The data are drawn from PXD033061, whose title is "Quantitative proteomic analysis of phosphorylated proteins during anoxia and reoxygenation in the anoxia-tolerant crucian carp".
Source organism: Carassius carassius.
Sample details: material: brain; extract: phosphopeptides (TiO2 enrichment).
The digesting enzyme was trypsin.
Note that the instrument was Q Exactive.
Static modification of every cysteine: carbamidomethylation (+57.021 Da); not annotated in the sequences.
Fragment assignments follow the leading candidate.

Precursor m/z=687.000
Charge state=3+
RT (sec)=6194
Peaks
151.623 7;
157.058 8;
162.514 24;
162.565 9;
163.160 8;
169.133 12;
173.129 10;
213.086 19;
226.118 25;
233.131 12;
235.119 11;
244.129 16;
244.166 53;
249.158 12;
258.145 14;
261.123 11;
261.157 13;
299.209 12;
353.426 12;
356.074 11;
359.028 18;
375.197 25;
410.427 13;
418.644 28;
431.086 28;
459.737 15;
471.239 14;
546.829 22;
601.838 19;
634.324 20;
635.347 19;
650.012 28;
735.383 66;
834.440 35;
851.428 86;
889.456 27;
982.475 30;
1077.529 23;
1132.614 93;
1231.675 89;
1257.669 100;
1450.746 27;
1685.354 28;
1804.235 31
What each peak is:
  244.129 y2-NH3
  261.123 b4++
  261.157 y2
  375.197 y3
  634.324 b5
  635.347 y5
  735.383 b6
  834.440 b7
  851.428 y7
  982.475 y8
  1077.529 b9
Peptide: SRNYLTVDQMTDFINNK
Assignment confidence: secure
Alternatives: none in contention
Modified residues: none; Molecular formula: C88H139N25O30S; Theoretical neutral mass: 2057.9840 Da; Matched intensity: 29%; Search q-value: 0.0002; Observed mass: 2057.978 Da